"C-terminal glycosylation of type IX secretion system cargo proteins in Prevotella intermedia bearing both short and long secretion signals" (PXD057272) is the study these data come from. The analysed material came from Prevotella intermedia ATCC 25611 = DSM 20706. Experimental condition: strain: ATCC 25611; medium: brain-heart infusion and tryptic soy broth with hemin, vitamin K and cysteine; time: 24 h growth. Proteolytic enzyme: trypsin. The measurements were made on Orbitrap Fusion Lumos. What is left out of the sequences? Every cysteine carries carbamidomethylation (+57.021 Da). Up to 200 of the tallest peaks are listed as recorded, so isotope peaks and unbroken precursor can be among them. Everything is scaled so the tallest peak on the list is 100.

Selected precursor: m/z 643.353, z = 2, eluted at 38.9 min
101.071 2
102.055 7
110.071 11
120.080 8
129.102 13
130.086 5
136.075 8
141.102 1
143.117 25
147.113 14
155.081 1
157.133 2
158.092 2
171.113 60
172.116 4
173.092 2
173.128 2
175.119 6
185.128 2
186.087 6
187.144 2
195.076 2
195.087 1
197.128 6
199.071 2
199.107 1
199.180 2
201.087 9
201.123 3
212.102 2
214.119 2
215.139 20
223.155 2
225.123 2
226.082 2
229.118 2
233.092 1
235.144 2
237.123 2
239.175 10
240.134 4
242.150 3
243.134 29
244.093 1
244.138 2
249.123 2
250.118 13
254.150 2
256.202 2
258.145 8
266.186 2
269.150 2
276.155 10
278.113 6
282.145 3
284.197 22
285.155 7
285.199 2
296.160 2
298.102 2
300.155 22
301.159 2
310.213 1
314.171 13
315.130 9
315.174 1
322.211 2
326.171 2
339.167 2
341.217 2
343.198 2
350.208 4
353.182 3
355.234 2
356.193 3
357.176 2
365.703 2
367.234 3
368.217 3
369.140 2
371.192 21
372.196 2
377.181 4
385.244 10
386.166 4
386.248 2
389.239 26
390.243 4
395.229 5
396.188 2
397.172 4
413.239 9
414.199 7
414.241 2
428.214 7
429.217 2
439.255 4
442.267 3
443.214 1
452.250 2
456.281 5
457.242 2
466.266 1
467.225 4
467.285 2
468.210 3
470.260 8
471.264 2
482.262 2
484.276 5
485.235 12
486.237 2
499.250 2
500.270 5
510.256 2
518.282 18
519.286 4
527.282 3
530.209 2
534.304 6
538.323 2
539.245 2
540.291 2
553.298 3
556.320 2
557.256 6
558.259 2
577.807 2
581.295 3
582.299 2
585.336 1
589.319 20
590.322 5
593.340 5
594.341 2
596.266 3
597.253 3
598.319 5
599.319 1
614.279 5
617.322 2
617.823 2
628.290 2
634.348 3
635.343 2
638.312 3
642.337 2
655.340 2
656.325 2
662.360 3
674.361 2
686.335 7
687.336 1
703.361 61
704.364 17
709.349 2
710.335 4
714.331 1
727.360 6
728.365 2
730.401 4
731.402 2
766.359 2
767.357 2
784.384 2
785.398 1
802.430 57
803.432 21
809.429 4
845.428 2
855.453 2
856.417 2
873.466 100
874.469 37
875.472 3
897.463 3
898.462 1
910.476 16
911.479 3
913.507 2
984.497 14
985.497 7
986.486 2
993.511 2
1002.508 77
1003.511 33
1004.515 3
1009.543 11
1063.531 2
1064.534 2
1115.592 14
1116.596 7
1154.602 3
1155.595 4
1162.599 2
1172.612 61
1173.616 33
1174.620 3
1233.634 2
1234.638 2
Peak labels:
m/z 102.055: imm E
m/z 129.102: y1-H2O
m/z 130.086: y1-NH3
m/z 143.117: a2
m/z 147.113: y1
m/z 158.092: int(NA-CO)
m/z 171.113: b2
m/z 172.116: b2 isotope
m/z 173.092: int(EA-CO)
m/z 186.087: int(NA)
m/z 201.087: int(EA)
m/z 214.119: int(VN)
m/z 215.139: int(LE-CO)
m/z 225.123: int(LE-H2O)
m/z 243.134: int(LE)
m/z 244.138: int(LE) isotope
m/z 256.202: a3
m/z 258.145: y2-H2O
m/z 266.186: b3-H2O
m/z 276.155: y2
m/z 282.145: int(GLE-H2O)
m/z 284.197: b3
m/z 285.155: int(AVN)
m/z 285.199: b3 isotope
m/z 296.160: int(LEA-H2O)
m/z 300.155: int(GLE)
m/z 301.159: int(GLE) isotope
m/z 314.171: int(LEA)
m/z 315.130: int(NAE)
m/z 315.174: int(LEA) isotope
m/z 356.193: int(AVNA)
m/z 371.192: int(GLEA)
m/z 372.196: int(GLEA) isotope
m/z 385.244: a4
m/z 386.248: a4 isotope
m/z 389.239: y3
m/z 390.243: y3 isotope
m/z 395.229: b4-H2O
m/z 413.239: b4
m/z 414.199: int(EAVN)
m/z 414.241: b4 isotope
m/z 428.214: int(NAEL)
m/z 429.217: int(NAEL) isotope
m/z 443.214: int(AELE)
m/z 456.281: a5
m/z 466.266: b5-H2O
m/z 484.276: b5
m/z 500.270: y4-H2O
m/z 518.282: y4
m/z 519.286: y4 isotope
m/z 577.807: y11-H2O++
m/z 589.319: y5
m/z 590.322: y5 isotope
m/z 634.348: p-H2O++
m/z 686.335: y6-NH3
m/z 687.336: y6-NH3 isotope
m/z 703.361: y6
m/z 704.364: y6 isotope
m/z 785.398: y7-NH3
m/z 802.430: y7
m/z 803.432: y7 isotope
m/z 855.453: y8-H2O
m/z 873.466: y8
m/z 874.469: y8 isotope
m/z 875.472: y8 2nd isotope
m/z 897.463: b9
m/z 898.462: b9 isotope
m/z 984.497: y9-H2O
m/z 985.497: y9-H2O isotope
m/z 1002.508: y9
m/z 1003.511: y9 isotope
m/z 1004.515: y9 2nd isotope
m/z 1115.592: y10
m/z 1116.596: y10 isotope
m/z 1154.602: y11-H2O
m/z 1155.595: y11-NH3
m/z 1172.612: y11
m/z 1173.616: y11 isotope
m/z 1174.620: y11 2nd isotope
Best candidate: IGLEAVNAELEK
Assignment confidence: 99%
PTMs: none; Formula: C56H96N14O20; Theoretical neutral mass: 1284.6925 Da; Backbone bonds with an ion: 11 of 11; Source protein: Histidine--tRNA ligase (hisS, A0A0S3UHC6); Organism: Prevotella intermedia; Observed mass: 1284.691 Da; Order not fixed by the main ion series: none